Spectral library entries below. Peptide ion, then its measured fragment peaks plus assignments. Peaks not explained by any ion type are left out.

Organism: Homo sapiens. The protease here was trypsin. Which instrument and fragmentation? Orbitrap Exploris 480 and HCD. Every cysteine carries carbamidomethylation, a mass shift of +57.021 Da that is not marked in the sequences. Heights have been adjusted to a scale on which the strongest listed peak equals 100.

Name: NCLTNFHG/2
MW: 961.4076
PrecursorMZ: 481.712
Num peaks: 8
133.043 10 C(cam) immonium
213.099 100 y2
275.083 31 b2
285.135 13 internal FH
360.172 22 y3
474.213 14 y4
575.260 79 y5
688.342 24 y6
Reliability: firm

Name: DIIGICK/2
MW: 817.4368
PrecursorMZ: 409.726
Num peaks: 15
129.103 5 y1-H2O
130.087 3 y1-NH3
133.044 12 C(cam) immonium
147.114 8 y1
201.124 100 a2
229.119 17 b2
284.198 5 internal IIG
289.136 8 y2-H2O
290.119 4 y2-NH3
307.144 45 y2
331.146 4 internal GIC
420.226 5 y3
444.231 3 internal IGIC
477.250 32 y4
590.336 35 y5
Reliability: firm

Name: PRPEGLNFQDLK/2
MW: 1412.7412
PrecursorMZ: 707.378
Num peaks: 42
120.081 12 F immonium
129.103 27 y1-H2O
130.087 19 y1-NH3
147.113 37 y1
237.136 6 b2-NH3
242.187 7 y2-H2O
244.094 5 internal QD
254.162 42 b2
260.198 47 y2
276.134 2 internal FQ
375.225 14 y3
382.707 9 b7^2
391.159 6 internal FQD
447.730 2 b8-NH3^2
456.242 6 b8^2
480.257 11 b4
485.272 2 y4-H2O
486.256 3 y4-NH3
503.283 3 y4
511.757 3 b9-NH3^2
520.269 7 b9^2
537.280 2 b5
569.275 9 b10-NH3^2
577.785 39 b10^2
622.369 4 a6
634.324 3 b11^2
650.360 17 b6
658.857 2 y11^2
698.867 15 prec-NH3^2
747.379 4 b7-NH3
764.406 31 b7
883.479 11 a8
911.474 17 b8
934.505 5 y8
1039.534 15 b9
1137.527 6 b10-NH3
1142.581 2 y10-H2O
1143.589 2 y10-H2O isotope
1154.562 100 b10
1160.600 25 y10
1239.658 3 a11
1267.645 14 b11
Reliability: firm